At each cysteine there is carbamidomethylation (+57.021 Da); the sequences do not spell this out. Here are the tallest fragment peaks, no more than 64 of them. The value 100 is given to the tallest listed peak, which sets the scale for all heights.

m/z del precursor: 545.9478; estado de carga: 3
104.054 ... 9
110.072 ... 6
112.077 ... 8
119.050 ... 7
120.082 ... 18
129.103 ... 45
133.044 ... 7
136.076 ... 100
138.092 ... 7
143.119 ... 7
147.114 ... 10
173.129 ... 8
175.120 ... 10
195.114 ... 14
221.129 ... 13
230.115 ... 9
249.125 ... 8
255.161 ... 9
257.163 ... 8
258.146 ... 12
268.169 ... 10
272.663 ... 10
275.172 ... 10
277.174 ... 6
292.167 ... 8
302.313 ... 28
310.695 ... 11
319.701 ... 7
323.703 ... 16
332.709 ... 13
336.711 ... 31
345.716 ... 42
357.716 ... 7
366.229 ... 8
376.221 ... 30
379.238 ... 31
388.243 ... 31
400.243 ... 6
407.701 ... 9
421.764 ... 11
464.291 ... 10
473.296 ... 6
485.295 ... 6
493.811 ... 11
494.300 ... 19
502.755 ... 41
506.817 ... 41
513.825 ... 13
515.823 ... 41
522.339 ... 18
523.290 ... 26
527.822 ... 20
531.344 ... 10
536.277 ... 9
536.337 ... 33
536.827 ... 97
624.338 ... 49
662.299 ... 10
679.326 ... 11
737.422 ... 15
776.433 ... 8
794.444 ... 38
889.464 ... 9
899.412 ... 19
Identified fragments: {"y1 +K": 147.114, "y2 +Q": 275.172, "y2^2": 138.092, "y3 +T": 376.221, "y4 +F": 523.290, "y5 +T": 624.338, "y6 +L": 737.422, "y7 +G": 794.444, "y9^2 +NY": 536.277, "b2 +YK": 292.167, "b5 +ICN": 679.326, "b7 +YG": 899.412, "y1-H2O": 129.103, "y2-H2O": 257.163, "y2-NH3": 258.146, "y7-H2O": 776.433, "b5-NH3": 662.299, "immonium F": 120.082, "immonium C(cam)": 133.044, "immonium Y": 136.076}
Top hit: YKICNYGLTFTQK
Posterior probability: 99%
Theoretical neutral mass: 1634.8127 Da

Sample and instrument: The material is from Bos taurus. Conditions of this sample: material: in vitro matured oocytes (pool of 200). Proteolysis: trypsin. The peptides were measured on Q Exactive.